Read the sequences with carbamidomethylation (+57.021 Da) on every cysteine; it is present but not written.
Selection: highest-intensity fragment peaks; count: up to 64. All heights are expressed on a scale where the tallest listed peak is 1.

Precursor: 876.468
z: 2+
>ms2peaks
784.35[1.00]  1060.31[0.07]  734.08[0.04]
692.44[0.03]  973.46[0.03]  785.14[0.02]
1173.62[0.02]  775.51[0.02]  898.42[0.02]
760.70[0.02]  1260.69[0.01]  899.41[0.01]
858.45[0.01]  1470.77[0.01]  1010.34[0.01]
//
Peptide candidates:
1. LAPPLSISPEELAEASK (0.90)
Modified residues: none | Chemical formula: C78H130N18O27 | Monoisotopic mass: 1750.9353 Da | Bond coverage: 5 of 16
Ions assigned: {"y9": 973.46, "y11 +IS": 1173.62, "y14 +PLS": 1470.77, "y15^2 +P": 784.35, "b7": 692.44, "y15-H2O^2": 775.51}

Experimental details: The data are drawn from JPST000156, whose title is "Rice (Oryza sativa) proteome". Sample organism: Oryza sativa. Conditions of this sample: material: undifferentiated cultured cells; extract: tryptic digest; fraction: IEF fraction 1. The digest was prepared with trypsin. Recorded on LTQ Orbitrap. Expect fragment mass errors of up to 0.5 m/z.